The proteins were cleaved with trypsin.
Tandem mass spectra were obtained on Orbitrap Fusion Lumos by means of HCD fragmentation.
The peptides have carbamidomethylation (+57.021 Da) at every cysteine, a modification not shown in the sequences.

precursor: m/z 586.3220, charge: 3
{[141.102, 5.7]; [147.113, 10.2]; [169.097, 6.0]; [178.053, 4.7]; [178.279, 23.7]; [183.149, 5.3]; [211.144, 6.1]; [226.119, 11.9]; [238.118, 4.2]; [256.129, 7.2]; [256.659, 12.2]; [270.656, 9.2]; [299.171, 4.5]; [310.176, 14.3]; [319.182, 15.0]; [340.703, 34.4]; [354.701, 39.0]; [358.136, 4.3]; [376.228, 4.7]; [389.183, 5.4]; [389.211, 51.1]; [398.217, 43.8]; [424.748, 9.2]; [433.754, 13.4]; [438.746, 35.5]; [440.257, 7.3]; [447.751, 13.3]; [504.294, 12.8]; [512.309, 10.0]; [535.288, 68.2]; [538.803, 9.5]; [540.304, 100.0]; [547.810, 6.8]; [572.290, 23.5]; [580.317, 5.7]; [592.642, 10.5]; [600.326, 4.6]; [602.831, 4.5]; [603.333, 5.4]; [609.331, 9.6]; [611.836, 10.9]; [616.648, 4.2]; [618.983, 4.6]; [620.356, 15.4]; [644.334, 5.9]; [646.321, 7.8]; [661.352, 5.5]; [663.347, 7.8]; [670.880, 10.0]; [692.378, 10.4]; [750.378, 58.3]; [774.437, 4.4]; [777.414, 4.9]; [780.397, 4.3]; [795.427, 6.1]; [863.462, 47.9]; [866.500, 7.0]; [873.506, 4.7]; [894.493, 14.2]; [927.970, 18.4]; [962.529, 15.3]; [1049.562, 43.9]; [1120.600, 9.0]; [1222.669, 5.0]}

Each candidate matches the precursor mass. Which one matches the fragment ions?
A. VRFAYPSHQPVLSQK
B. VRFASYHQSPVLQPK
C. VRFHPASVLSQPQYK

C, sequence VRFHPASVLSQPQYK. Count of matched b and y ions: 3 for A, 1 for B and 22 for C.

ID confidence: firm
Marked peaks:
int. PA-CO: 141.102
y1: 147.113
int. PA: 169.097
int. QP: 226.119
int. PAS-H2O: 238.118
int. PAS: 256.129
b4(2+): 270.656
y2: 310.176
b5(2+): 319.182
b6(2+): 354.701
int. PQY: 389.183
b7-H2O(2+): 389.211
b7(2+): 398.217
b8-H2O(2+): 438.746
b8(2+): 447.751
b9(2+): 504.294
a4: 512.309
y4: 535.288
b10-H2O(2+): 538.803
b4: 540.304
b10(2+): 547.810
p-H2O(3+): 580.317
y11-H2O(2+): 600.326
b11-H2O(2+): 602.831
b11-H2O(2+) isotope: 603.333
y11(2+): 609.331
b11(2+): 611.836
y5-NH3: 646.321
y5: 663.347
y6: 750.378
b7-H2O: 777.414
b7: 795.427
y7: 863.462
a8: 866.500
b8: 894.493
y8: 962.529
y9: 1049.562
y10: 1120.600
b11: 1222.669